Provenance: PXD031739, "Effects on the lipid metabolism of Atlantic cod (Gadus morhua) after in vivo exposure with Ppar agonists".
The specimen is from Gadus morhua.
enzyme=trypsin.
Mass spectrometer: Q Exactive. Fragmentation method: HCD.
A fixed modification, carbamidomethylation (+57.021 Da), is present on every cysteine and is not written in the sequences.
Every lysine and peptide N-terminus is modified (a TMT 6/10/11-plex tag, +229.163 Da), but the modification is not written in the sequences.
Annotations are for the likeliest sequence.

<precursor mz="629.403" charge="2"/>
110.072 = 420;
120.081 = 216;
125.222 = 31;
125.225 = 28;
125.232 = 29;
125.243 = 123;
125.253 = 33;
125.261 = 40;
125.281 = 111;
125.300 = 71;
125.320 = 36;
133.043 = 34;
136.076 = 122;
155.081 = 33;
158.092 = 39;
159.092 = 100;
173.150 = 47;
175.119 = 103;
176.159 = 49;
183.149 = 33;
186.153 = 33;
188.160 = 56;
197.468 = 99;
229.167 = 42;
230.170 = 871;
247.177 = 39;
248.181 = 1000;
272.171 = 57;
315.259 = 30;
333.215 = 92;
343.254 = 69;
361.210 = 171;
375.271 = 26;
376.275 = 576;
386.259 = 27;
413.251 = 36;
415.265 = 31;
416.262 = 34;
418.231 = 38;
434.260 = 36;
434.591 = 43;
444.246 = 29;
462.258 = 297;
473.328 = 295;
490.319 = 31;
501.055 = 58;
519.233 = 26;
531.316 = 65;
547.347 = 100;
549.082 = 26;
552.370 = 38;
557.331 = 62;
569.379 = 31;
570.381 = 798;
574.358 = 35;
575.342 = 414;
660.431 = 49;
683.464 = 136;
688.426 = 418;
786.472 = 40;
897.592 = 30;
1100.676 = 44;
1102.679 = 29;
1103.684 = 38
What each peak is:
m/z 230.170: cleaved tag
m/z 570.381: y3
m/z 376.275: y1
m/z 688.426: b4
m/z 575.342: b3
m/z 462.258: b2
m/z 473.328: y2
m/z 361.210: b1
m/z 683.464: y4
m/z 547.347: a3
m/z 333.215: a1
m/z 557.331: b3-H2O
m/z 660.431: a4
m/z 552.370: y3-H2O
m/z 434.260: a2
m/z 897.592: y6
m/z 444.246: b2-H2O
Candidates:
1) MTILPPK (confidence 0.99)
Modifications: only the fixed ones
Chemical formula: C53[13C]8H106N10[15N]2O13S
Calculated mass: 1256.7932 Da
Matched intensity: 54%
Backbone bonds with an ion: 6 of 6
Order not fixed by the main ion series: none